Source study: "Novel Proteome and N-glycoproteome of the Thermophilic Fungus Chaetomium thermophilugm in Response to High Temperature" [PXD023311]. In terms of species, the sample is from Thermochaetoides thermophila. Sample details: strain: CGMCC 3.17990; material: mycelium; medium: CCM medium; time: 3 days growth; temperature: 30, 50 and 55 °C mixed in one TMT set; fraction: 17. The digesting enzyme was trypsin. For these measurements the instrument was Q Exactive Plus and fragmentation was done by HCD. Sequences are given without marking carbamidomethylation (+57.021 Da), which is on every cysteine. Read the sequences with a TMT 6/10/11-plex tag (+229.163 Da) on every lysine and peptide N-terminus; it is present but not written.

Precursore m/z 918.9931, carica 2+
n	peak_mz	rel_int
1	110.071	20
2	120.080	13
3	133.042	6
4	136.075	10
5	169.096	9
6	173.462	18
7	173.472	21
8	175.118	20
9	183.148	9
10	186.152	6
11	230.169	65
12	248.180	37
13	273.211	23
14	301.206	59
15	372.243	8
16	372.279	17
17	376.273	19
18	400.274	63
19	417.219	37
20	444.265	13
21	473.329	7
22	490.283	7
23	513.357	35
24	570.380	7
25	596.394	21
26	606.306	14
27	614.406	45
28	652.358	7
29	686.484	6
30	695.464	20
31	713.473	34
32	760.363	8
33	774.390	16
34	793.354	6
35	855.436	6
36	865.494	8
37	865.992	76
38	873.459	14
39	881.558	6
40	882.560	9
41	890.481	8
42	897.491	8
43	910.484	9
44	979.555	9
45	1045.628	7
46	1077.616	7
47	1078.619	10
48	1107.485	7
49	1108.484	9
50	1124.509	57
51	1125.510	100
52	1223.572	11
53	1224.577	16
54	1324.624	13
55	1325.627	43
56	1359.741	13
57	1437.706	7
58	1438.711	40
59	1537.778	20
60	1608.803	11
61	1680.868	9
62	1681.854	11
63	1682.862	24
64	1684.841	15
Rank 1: AVITVPAYFNDNQR [firm]
Modifications: only the fixed ones
Molecular formula: C80[13C]4H130N21[15N]O24
Theoretical neutral mass: 1835.9733 Da
Precursor mass error: -0.9 ppm
Intensity explained: 46%
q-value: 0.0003
Source protein: Ribosome-associated molecular chaperone SSB1 (SSB1, G0SCU5)
Protein positions: 145-158
Protein's organism: Chaetomium thermophilum
Measured neutral mass: 1835.972 Da
Assigned peaks: 230.169 -> whole tag, 400.274 -> b2, 301.206 -> b1, 1124.509 -> y9, 614.406 -> b4, 417.219 -> y3, 513.357 -> b3, 713.473 -> b5, 273.211 -> a1, 596.394 -> b4-H2O, 695.464 -> b5-H2O, 175.118 -> y1, 372.279 -> a2, 1324.624 -> y11, 120.080 -> immonium F, 1223.572 -> y10, 136.075 -> immonium Y, 910.484 -> precursor-NH3++, 1108.484 -> y9-NH3 13C, 1107.485 -> y9-NH3, 1437.706 -> y12, 881.558 -> b7, 793.354 -> y6